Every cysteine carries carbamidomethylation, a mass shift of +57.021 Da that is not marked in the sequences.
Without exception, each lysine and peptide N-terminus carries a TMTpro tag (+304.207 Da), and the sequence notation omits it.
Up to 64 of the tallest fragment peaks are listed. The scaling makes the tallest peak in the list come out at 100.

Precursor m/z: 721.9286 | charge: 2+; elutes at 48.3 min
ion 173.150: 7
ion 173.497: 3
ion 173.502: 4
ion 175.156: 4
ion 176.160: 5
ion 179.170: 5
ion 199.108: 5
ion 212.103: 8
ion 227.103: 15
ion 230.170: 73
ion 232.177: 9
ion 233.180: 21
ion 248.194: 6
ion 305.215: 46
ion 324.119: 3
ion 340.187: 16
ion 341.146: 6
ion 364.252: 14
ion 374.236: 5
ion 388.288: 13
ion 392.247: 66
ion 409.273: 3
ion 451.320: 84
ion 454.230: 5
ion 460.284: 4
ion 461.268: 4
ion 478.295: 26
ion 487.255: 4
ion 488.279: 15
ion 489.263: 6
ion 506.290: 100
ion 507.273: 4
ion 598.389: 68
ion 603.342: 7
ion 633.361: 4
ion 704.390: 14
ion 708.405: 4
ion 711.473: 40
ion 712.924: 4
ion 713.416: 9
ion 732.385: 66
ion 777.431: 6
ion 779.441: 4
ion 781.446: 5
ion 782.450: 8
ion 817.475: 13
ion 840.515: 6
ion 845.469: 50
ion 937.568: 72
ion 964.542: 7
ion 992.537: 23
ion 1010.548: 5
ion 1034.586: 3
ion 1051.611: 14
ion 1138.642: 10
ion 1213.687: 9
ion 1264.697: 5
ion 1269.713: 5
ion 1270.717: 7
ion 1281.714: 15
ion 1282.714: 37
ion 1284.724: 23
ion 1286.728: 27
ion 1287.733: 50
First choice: SNPEFLK
P(correct): 70%
Fragment ions: 199.108 = int. PE-CO | 212.103 = int. NP | 227.103 = int. PE | 305.215 = whole tag | 341.146 = int. NPE | 364.252 = a(1) | 392.247 = b(1) | 451.320 = y(1) | 460.284 = y(5)-H2O++ | 478.295 = a(2) | 487.255 = int. PEFL | 488.279 = b(2)-H2O | 489.263 = b(2)-NH3 | 506.290 = b(2) | 603.342 = b(3) | 704.390 = a(4) | 711.473 = y(3) | 712.924 = precursor-H2O++ | 713.416 = precursor-NH3++ | 732.385 = b(4) | 840.515 = y(4) | 937.568 = y(5) | 964.542 = a(6) | 992.537 = b(6) | 1034.586 = y(6)-NH3 | 1051.611 = y(6)

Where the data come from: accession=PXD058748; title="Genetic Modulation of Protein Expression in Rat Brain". The material is from Rattus norvegicus. Sample conditions: material: whole brain. Protein digestion was performed with trypsin. Setup: Orbitrap Fusion, HCD.